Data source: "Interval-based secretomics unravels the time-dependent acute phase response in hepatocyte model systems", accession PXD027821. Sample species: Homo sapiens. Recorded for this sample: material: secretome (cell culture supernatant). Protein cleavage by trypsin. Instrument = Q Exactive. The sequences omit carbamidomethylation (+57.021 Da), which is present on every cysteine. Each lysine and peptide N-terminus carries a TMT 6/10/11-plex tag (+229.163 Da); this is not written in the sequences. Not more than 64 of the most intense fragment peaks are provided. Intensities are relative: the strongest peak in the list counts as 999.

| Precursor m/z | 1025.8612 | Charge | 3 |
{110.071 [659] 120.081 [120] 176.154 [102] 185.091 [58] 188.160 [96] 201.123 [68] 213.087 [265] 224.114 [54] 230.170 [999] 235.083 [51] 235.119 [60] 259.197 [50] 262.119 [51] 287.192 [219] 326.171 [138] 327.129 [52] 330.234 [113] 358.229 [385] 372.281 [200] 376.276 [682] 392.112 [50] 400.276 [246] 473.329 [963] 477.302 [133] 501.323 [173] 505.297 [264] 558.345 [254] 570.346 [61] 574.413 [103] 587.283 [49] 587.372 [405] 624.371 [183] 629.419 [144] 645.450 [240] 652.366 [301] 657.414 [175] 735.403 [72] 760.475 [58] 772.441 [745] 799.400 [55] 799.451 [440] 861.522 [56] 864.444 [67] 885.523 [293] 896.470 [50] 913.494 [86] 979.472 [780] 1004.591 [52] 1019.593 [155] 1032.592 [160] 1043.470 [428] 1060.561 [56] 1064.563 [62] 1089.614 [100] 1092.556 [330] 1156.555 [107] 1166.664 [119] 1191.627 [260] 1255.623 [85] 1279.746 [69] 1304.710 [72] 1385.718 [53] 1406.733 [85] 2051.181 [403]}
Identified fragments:
y1 +K	376.276
y2 +P	473.329
y3 +N	587.372
y5 +PD	799.451
y6 +N	913.494
y7 +F	1060.561
y10 +PDI	1385.718
b1 +Q	358.229
b2 +F	505.297
b3 +F	652.366
b4 +M[+15.9949]	799.400
b6 +ED	1043.470
b7 +I	1156.555
b8 +V	1255.623
y3-17	570.346
y6-17	896.470
b4-64	735.403
b5-64	864.444
b6-64	979.472
b7-64	1092.556
b8-64	1191.627
b9-64	1304.710
a1	330.234
a2	477.302
a3	624.371
PD-28 internal	185.091
PD internal	213.087
HP internal	235.119
FN internal	262.119
PDI internal	326.171
NPD internal	327.129
M[+15.9949]ED internal	392.112
PDIFN internal	587.283
immonium H	110.071
immonium F	120.081
cleaved tag	230.170
Peptide: QFFM[+15.9949]EDIVLANHPDIFNPDNPK, high, 99%
Modified residues: oxidation on M4; Molecular formula: C135[13C]8H213N31[15N]2O40S; Calculated mass: 3074.5577 Da; Error: +1.3 ppm; Explained intensity: 66%; Bond coverage: 14 of 21; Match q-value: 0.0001; Observed mass: 3074.562 Da